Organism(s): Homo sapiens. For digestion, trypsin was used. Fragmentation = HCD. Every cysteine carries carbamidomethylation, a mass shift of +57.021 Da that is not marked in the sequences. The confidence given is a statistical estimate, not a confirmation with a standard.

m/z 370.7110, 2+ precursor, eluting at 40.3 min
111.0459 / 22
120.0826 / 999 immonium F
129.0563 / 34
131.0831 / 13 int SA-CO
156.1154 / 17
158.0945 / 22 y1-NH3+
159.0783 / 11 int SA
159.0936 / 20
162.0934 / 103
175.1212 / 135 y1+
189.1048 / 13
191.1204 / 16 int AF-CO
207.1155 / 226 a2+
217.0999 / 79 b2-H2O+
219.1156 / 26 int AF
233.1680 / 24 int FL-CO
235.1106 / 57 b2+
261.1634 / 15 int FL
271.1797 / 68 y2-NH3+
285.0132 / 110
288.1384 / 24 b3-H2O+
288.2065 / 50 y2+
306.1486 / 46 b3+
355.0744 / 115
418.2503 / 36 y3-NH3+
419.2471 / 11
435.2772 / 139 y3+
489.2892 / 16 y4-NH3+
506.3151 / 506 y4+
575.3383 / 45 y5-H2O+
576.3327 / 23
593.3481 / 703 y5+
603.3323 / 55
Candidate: FSAFLR [99%]
Mods: none | Theoretical neutral mass: 739.4017 Da | Protein match: Nuclear factor NF-kappa-B p100 subunit (NFKB2, Q00653) | Location: 194-199 | Organism: Homo sapiens